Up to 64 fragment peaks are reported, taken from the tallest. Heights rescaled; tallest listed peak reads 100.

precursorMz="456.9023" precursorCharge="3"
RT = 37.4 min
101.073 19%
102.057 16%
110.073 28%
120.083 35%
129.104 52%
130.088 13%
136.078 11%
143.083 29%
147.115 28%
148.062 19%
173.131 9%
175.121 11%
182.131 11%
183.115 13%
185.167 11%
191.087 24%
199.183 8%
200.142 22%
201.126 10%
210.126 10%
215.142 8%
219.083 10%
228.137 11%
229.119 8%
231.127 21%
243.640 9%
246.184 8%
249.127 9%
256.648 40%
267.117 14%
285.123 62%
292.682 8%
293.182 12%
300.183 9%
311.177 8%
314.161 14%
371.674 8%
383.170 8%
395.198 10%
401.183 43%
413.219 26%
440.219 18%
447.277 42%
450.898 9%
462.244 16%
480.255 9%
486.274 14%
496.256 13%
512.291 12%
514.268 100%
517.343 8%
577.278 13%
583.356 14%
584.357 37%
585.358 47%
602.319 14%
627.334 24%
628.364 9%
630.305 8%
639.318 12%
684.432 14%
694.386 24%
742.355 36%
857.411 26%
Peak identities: [(148.062, "y1 +E"), (285.123, "y2 +H"), (413.219, "y3 +K"), (512.291, "y4 +V"), (256.648, "y4 2+"), (314.161, "y5 2+ +D"), (371.674, "y6 2+ +D"), (401.183, "b3 +ERD"), (514.268, "b4 +L"), (857.411, "b7 +LDD"), (383.170, "b3-H2O"), (496.256, "b4-H2O"), (249.127, "b4-NH3 2+"), (602.319, "b10-H2O 2+"), (102.057, "a1"), (486.274, "a4"), (450.898, "p-H2O 3+"), (110.073, "imm H")]
Possible peptides:
* ERDLLDDVKHE	0.99
Elemental formula: C57H93N17O22; Backbone bonds with an ion: 8 of 10; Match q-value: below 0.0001

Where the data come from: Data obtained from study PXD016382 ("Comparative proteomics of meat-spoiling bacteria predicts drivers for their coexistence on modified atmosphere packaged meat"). Sample conditions: material: bacterial cells; medium: meat simulation medium; time: exponential growth phase. Proteolysis was carried out with trypsin. How were the spectra acquired? On Q Exactive HF-X, using HCD.